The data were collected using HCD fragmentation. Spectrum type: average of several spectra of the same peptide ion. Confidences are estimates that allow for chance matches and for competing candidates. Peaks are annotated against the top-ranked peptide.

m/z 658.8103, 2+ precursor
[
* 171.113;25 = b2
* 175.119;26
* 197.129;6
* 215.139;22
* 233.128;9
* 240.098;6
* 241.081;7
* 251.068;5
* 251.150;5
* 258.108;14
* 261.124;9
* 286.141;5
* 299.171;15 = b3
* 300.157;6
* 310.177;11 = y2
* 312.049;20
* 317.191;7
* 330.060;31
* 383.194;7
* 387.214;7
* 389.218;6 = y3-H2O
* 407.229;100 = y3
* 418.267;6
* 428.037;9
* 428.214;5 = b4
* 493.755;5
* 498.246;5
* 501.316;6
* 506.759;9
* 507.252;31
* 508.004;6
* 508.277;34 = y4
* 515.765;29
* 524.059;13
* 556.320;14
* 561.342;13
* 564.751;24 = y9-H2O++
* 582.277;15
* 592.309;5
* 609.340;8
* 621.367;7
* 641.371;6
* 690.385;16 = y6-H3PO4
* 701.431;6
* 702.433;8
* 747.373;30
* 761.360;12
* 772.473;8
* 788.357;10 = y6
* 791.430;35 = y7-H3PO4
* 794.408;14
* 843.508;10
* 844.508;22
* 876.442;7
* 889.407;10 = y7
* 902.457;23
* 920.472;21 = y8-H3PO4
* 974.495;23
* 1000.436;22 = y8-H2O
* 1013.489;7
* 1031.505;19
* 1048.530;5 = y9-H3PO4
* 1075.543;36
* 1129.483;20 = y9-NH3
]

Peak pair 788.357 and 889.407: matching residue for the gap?
The difference is 101.050, which corresponds to threonine (T), residue mass 101.048.

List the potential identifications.
1. GLQETS(ph)LTPYK (98%)

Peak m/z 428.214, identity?
The annotation at m/z 428.214 is b4, which stands for the first 4 residues (GLQE), charge 1+.

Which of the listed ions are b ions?
b2, b3 and b4.

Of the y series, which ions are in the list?
y2, y3, y4, y6 and y7.